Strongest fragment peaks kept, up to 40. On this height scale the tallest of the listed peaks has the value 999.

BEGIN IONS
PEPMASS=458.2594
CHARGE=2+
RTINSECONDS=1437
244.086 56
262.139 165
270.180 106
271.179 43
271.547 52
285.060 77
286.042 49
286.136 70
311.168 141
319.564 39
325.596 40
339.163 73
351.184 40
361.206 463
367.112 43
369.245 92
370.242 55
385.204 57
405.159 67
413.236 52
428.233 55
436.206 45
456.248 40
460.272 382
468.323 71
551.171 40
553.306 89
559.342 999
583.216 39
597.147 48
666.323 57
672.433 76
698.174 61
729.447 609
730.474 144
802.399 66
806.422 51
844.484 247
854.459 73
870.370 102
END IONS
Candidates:
  ADGIVVVDK	0.99
PTMs: none
Molecular formula: C40H70N10O14
Theoretical neutral mass: 914.5073 Da
Precursor mass error: -3.3 ppm
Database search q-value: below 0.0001
Protein match: Aspartate-semialdehyde dehydrogenase (asd, A0A0H3C356)
Precursor neutral mass: 914.504 Da
Matched peaks: y2 at 262.14, int. GIV at 270.18, int. DGI at 286.14, b4-H2O at 339.16, y3 at 361.21, int. DGIV at 385.20, int. VVVD at 413.24, b5 at 456.25, y4 at 460.27, y5 at 559.34, y6 at 672.43, y7 at 729.45, y8 at 844.48

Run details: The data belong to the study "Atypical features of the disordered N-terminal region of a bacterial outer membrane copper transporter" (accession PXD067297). Derived from Caulobacter vibrioides NA1000. Recorded for this sample: strain: NA1000; medium: PYE. The digesting enzyme was trypsin. These spectra were measured on timsTOF Pro.